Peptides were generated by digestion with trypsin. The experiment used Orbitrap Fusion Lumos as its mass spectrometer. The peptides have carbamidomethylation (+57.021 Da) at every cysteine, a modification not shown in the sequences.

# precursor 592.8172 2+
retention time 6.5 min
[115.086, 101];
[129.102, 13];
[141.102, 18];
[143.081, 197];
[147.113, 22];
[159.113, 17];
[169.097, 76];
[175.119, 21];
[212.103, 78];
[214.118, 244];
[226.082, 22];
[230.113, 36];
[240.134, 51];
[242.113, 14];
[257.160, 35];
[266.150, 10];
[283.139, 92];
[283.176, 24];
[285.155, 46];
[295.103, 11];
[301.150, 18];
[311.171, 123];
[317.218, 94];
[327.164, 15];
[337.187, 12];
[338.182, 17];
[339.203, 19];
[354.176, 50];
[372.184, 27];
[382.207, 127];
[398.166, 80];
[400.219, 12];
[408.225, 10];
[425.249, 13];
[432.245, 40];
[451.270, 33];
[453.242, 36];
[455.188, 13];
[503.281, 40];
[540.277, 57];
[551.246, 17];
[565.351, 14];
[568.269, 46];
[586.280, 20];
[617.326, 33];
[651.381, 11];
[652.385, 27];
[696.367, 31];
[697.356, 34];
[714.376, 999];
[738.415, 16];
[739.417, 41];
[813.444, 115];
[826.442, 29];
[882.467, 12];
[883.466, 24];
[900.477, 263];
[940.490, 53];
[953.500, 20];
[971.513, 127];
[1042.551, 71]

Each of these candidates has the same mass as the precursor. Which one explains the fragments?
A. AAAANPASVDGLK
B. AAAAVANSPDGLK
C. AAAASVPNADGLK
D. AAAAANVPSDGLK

Selected: C, AAAASVPNADGLK. Matched ions (b and y): 9 for A, 9 for B, 14 for C and 9 for D.

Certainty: 99%
Interpreted peaks: 147.113 -> y1+, 317.218 -> y3+, 432.245 -> y4+, 503.281 -> y5+, 617.326 -> y6+, 714.376 -> y7+, 813.444 -> y8+, 900.477 -> y9+, 971.513 -> y10+, 1042.551 -> y11+, 143.081 -> b2+, 214.118 -> b3+, 285.155 -> b4+, 372.184 -> b5+, 129.102 -> y1-H2O+, 696.367 -> y7-H2O+, 697.356 -> y7-NH3+, 882.467 -> y9-H2O+, 953.500 -> y10-H2O+, 354.176 -> b5-H2O+, 453.242 -> b6-H2O+, 115.086 -> a2+, 257.160 -> a4+, 212.103 -> int. PN, 230.113 -> int. AAS, 283.139 -> int. PNA, 301.150 -> int. AAAS, 311.171 -> int. VPN, 382.207 -> int. VPNA, 398.166 -> int. PNAD, 455.188 -> int. PNADG, 568.269 -> int. PNADGL